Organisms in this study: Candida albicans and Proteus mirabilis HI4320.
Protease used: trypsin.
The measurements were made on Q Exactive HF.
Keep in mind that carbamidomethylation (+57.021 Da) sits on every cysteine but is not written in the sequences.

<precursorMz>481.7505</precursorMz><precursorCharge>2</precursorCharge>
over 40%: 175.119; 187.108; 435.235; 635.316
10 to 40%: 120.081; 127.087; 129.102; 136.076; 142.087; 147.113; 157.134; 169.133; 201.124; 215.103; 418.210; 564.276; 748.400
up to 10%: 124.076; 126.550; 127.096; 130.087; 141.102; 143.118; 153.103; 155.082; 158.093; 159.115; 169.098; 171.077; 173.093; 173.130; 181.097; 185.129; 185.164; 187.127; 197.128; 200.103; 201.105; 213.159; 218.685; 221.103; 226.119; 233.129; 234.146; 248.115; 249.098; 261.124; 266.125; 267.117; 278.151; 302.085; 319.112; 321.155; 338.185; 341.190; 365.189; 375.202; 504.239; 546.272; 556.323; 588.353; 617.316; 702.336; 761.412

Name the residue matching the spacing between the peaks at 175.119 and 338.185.
Spacing 163.066 -> tyrosine (Y), residue mass 163.063.

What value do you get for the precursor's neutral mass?
Taking the proton mass 1.00728 off the m/z and then multiplying by 2 gives 961.486 Da.

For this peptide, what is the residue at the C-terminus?
Arginine, written R.

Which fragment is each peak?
{"175.119": "y1", "338.185": "y2", "435.235": "y3", "564.276": "y4", "635.316": "y5", "748.400": "y6", "215.103": "b2", "158.093": "y1-NH3", "321.155": "y2-NH3", "418.210": "y3-NH3", "546.272": "y4-H2O", "187.108": "a2", "157.134": "int(IA-CO)", "185.129": "int(IA)", "185.164": "int(VI-CO)", "213.159": "int(VI)", "233.129": "int(PY-CO)", "261.124": "int(PY)", "136.076": "imm(Y)"}

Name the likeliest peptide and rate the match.
DVIAEPYR
Certainty: 99%

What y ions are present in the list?
y1, y2, y3, y4, y5 and y6.

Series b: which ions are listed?
b2.

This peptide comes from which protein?
Homoserine kinase (thrB, B4F2V7, Proteus mirabilis), residues 235 to 242.

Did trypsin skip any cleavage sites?
Missed cleavages: none.